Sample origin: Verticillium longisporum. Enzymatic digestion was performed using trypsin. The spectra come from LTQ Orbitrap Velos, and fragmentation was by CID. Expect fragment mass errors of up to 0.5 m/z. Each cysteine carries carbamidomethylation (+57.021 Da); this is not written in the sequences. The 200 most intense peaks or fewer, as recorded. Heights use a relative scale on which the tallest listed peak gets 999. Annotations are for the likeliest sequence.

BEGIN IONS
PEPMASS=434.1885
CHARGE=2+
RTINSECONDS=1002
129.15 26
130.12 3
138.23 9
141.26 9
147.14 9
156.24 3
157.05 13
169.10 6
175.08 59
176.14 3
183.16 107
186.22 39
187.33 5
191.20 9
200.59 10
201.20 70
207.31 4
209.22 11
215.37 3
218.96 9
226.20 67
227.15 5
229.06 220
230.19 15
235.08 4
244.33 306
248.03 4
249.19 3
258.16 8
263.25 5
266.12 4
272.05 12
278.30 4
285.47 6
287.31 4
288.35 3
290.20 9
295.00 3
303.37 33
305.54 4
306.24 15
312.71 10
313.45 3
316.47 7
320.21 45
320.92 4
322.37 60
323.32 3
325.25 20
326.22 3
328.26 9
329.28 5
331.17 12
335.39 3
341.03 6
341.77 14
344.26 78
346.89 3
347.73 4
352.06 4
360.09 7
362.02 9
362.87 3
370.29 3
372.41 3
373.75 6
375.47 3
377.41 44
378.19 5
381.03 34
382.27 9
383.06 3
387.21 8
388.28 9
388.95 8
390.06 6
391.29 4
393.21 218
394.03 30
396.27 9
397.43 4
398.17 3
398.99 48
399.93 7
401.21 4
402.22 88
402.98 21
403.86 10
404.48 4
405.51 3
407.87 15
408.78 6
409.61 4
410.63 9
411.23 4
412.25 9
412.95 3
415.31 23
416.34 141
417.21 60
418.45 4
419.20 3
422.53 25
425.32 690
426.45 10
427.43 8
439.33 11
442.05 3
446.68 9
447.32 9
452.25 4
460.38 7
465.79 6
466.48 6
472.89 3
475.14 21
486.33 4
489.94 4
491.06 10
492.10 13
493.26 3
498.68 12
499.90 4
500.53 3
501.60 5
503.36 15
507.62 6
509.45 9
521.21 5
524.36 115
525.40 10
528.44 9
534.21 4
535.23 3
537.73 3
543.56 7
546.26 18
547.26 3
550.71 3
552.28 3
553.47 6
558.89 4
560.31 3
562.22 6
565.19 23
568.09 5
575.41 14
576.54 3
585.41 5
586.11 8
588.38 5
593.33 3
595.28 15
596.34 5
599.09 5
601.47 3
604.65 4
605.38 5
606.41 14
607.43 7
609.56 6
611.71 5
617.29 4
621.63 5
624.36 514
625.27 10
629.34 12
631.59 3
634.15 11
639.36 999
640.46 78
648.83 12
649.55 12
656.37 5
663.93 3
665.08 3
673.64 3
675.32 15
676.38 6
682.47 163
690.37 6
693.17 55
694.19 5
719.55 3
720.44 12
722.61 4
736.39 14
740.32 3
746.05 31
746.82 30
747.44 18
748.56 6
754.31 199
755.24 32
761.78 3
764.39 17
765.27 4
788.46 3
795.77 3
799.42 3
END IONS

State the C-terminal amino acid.
That is arginine (R).

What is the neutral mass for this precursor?
866.362 Da; that is (m/z − 1.00728) times 2.

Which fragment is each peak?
{"175.08": "y1", "393.21": "y3", "524.36": "y4", "639.36": "y5", "320.21": "y5(2+)", "754.31": "y6", "229.06": "b2", "344.26": "b3", "475.14": "b4", "693.17": "b6", "201.20": "a2", "425.32": "p-H2O(2+)", "394.03": "y3 iso1", "525.40": "y4 iso1", "640.46": "y5 iso1", "694.19": "b6 iso1", "755.24": "y6 iso1"}

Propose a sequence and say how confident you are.
LDDMAM[+15.9949]R (95%) or LDDM[+15.9949]AMR (5%)